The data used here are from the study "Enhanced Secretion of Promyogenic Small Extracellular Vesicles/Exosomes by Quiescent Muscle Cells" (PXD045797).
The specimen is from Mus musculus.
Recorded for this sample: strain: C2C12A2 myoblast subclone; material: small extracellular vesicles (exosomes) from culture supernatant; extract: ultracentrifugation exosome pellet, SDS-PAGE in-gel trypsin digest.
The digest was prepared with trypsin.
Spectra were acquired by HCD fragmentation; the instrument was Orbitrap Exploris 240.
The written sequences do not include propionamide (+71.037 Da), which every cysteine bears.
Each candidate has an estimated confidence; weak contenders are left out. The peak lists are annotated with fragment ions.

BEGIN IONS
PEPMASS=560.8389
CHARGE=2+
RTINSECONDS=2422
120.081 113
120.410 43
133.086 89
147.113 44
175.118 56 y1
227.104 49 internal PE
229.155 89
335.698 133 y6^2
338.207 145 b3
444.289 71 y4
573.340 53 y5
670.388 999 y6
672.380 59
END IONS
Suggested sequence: (-17.03)-QLLLPELGVR (prob. 99%)
Molecular formula: C52H89N13O14; Precursor mass error: -1.7 ppm; Cleavages seen: 5 of 9; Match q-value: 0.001; Measured neutral mass: 1119.663 Da; Residues whose order the peaks leave open: Q1-L3, L7-V9